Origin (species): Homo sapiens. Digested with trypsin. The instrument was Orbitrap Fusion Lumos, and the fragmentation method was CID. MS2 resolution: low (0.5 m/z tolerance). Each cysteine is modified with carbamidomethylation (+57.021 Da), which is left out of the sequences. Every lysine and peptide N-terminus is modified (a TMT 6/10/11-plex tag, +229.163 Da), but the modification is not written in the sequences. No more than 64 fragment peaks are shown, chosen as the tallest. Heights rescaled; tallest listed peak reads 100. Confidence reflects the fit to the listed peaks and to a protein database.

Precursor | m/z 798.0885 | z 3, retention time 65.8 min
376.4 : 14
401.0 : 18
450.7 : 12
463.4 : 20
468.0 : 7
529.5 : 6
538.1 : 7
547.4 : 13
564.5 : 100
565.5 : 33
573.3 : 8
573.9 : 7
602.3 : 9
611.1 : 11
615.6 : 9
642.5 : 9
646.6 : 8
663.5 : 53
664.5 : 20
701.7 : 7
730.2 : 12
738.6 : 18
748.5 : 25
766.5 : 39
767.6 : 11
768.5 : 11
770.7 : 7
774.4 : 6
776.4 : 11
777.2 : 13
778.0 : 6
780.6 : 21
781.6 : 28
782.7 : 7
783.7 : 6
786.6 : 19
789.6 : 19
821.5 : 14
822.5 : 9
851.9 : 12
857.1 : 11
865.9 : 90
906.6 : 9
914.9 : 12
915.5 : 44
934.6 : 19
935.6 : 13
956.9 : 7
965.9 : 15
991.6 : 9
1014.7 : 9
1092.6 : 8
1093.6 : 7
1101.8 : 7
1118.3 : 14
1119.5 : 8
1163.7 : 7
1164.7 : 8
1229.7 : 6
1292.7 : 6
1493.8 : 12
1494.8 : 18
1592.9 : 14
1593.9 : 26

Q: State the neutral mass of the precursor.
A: Evaluating 3 × (m/z − 1.00728) gives 2391.244 Da.

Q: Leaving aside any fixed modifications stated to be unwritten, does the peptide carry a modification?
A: No, none to report.

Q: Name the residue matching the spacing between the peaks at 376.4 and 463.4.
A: Difference 87.0, in line with serine (S) (residue mass 87.0).

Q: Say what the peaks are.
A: 376.4 is y1 +K, 463.4 is y2 +S, 564.5 is y3 +T, 663.5 is y4 +V, 401.0 is y5^2 +H, 450.7 is y6^2 +V, 1014.7 is y7 +D, 1101.8 is y8 +S, 1229.7 is y10 +GA, 615.6 is y10^2, 701.7 is y12^2 +TA, 730.2 is y13^2 +G, 786.6 is y14^2 +I, 821.5 is b5, 934.6 is b6 +I, 991.6 is b7 +G, 1092.6 is b8 +T, 1163.7 is b9 +A, 611.1 is b10^2 +G, 1493.8 is b13 +ASD, 1592.9 is b14 +V, 914.9 is b16^2 +HV, 965.9 is b17^2 +T, 547.4 is y3-NH3, 573.3 is b9-H2O^2, 738.6 is b13-H2O^2, 565.5 is y3+i, 664.5 is y4+i, 822.5 is b5+i, 935.6 is b6+i, 1093.6 is b8+i

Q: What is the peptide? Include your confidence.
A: FENSNIGTAGASDVHVTSK, confident, 99%

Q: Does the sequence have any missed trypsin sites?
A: None were missed.